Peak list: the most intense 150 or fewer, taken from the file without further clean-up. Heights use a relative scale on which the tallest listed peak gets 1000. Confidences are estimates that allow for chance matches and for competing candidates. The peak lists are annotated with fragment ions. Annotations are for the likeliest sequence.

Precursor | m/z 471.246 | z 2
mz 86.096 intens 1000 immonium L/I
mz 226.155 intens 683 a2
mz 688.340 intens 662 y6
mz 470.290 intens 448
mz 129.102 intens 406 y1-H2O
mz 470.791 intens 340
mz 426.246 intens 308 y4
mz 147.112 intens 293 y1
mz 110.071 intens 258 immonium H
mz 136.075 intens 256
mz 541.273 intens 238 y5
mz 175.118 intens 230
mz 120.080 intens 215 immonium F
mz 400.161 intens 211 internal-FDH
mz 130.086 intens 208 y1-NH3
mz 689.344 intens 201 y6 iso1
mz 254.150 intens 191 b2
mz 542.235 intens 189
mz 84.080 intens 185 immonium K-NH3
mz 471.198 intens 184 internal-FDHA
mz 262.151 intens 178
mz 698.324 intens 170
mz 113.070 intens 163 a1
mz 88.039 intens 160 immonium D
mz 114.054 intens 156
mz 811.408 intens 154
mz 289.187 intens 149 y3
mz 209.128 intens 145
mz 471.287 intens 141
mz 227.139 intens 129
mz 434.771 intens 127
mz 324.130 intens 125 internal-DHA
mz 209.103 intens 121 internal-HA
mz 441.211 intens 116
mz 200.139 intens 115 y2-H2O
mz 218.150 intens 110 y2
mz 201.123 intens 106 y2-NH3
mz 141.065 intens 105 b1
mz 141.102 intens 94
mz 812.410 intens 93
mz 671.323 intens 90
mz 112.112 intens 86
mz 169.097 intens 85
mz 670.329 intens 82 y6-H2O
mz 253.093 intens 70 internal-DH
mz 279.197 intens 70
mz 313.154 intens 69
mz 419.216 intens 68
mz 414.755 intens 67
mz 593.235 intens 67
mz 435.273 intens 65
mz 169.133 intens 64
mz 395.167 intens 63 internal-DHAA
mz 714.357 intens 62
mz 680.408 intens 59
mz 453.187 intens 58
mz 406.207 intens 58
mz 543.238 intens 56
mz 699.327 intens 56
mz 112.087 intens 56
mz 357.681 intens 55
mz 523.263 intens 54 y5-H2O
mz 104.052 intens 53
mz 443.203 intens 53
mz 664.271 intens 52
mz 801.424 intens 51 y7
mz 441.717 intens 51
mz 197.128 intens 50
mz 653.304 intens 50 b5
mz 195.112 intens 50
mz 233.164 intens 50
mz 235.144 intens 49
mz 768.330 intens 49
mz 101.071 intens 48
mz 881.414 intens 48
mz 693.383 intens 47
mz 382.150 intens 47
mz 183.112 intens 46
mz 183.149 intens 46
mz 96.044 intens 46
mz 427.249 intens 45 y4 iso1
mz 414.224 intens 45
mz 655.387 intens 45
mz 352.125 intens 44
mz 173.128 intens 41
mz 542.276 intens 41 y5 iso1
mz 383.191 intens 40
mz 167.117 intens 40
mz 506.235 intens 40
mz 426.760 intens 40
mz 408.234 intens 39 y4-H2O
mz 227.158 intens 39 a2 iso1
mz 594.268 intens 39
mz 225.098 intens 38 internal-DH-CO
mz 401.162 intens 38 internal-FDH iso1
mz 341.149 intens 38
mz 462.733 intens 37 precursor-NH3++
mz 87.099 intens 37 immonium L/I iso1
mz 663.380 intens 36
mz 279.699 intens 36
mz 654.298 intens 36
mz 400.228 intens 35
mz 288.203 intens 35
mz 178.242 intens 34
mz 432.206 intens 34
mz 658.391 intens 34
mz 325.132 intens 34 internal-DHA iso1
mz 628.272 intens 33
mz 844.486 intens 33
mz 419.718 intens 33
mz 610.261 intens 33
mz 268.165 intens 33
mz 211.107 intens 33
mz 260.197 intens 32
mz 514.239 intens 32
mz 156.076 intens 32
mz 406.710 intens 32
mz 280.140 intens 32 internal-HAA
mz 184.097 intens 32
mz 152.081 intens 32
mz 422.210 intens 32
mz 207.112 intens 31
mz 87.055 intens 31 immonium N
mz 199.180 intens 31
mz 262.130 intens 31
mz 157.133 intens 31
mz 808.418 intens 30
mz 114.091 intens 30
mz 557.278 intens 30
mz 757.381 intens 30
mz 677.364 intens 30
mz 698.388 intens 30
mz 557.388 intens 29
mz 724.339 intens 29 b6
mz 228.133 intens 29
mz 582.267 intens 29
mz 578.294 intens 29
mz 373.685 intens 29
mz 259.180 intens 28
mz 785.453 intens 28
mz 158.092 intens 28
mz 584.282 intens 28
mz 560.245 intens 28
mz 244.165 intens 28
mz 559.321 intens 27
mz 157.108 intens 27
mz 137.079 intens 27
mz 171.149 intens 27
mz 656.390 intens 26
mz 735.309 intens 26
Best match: [Delta:H(2)C(2)]-NLFDHAAK 90%
Modifications: an acetaldehyde adduct on the N-terminus
Calculated mass: 940.4767 Da
Backbone bonds with an ion: 7 of 7
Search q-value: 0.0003
Protein's organism: Prevotella intermedia

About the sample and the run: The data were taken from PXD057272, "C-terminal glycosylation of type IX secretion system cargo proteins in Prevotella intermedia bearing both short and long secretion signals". Organism of origin: Prevotella intermedia ATCC 25611 = DSM 20706. The study characterises C-terminal glycosylation and signal cleavage of type IX secretion system cargo proteins in Prevotella intermedia, which carry short or long C-terminal signal domains. Membrane and outer membrane vesicle fractions were partially deglycosylated, separated by SDS-PAGE into gel segments and analysed by LC-MS/MS; culture fluid proteins below 10 kDa were analysed to locate cleavage sites. Experimental condition: strain: ATCC 25611; medium: brain-heart infusion and tryptic soy broth with hemin, vitamin K and cysteine; time: 24 h growth. Peptides were produced with trypsin as the protease. Instrument: Orbitrap Fusion Lumos.